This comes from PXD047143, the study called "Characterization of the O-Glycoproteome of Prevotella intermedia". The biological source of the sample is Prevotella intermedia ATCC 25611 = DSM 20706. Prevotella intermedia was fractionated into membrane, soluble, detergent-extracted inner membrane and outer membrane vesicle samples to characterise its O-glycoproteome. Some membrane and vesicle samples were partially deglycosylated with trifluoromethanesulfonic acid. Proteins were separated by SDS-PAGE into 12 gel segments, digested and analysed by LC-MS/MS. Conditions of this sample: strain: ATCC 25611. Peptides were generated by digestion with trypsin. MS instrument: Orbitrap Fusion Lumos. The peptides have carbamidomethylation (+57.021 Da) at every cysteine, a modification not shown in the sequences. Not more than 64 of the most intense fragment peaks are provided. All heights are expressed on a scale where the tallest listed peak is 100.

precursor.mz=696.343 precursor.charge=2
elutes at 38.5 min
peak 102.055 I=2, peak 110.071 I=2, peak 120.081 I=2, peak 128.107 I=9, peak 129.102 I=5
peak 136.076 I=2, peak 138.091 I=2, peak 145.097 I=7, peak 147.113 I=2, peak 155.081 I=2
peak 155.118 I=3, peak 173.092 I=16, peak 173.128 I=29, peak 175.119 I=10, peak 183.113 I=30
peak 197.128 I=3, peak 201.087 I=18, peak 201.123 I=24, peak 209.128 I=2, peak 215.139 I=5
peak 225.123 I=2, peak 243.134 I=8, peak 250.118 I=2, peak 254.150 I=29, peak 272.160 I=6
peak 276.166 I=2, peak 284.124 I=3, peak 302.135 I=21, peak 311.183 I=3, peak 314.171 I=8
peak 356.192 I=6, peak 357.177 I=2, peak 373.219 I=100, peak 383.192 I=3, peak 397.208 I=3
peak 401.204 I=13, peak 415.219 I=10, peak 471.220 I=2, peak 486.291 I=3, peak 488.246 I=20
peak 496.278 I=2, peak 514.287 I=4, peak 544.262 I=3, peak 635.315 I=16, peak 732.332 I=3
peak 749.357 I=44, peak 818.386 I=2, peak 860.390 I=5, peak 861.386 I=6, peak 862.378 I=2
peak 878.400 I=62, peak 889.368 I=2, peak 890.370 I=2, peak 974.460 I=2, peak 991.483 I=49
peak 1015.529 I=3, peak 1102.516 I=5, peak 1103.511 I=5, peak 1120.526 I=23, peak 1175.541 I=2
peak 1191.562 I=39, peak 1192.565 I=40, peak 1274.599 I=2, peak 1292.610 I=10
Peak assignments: 175.119 is y1; 276.166 is y2; 373.219 is y3; 488.246 is y4; 635.315 is y5; 749.357 is y6; 878.400 is y7; 991.483 is y8; 1120.526 is y9; 1191.562 is y10; 1292.610 is y11; 201.123 is b2; 272.160 is b3; 401.204 is b4; 514.287 is b5; 356.192 is y3-NH3; 471.220 is y4-NH3; 732.332 is y6-NH3; 860.390 is y7-H2O; 974.460 is y8-NH3; 1102.516 is y9-H2O; 1274.599 is y11-H2O; 183.113 is b2-H2O; 254.150 is b3-H2O; 383.192 is b4-H2O; 496.278 is b5-H2O; 173.128 is a2; 486.291 is a5; 145.097 is internal TA-CO; 155.081 is internal TA-H2O; 173.092 is internal TA; 201.087 is internal AE; 215.139 is internal EL-CO; 225.123 is internal EL-H2O; 243.134 is internal EL; 284.124 is internal TAE-H2O; 302.135 is internal TAE; 314.171 is internal AEL; 357.177 is internal LEN; 415.219 is internal TAEL; 102.055 is Imm-E; 120.081 is Imm-F; 1103.511 is y9-H2O 13C; 1192.565 is y10 13C
Candidates, best first:
#1 VTAELENFDPTR (near certain, 99%)
Elemental formula: C60H94N16O22
Calculated mass: 1390.6729 Da
Backbone bonds with an ion: 11 of 11
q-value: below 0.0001
Observed mass: 1390.671 Da